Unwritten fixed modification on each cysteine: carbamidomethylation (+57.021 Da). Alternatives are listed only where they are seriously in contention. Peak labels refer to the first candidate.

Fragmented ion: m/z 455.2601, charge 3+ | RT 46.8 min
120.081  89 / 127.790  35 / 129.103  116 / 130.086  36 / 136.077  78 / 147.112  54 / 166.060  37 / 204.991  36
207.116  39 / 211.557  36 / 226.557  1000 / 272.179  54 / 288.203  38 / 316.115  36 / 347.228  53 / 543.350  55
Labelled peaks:
147.112,y1 +K
347.228,y3 +LS
543.350,y5 +PV
272.179,y5²⁺
129.103,y1-H2O
130.086,y1-NH3
120.081,imm(F)
Suggested sequence: IM[+15.9949]KPFSTPVLSK
How sure: 0.90
Modifications: oxidation on M2; Calculated mass: 1362.7581 Da; Precursor mass error: +0.3 ppm; Intensity explained: 25%; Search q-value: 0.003; Measured neutral mass: 1362.758 Da; Order not fixed by the main ion series: I1-T7, P8-V9, L10-S11

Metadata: Origin (species): Fomitopsis pinicola. Digestion enzyme: trypsin. Instrument for these spectra: Orbitrap Exploris 480.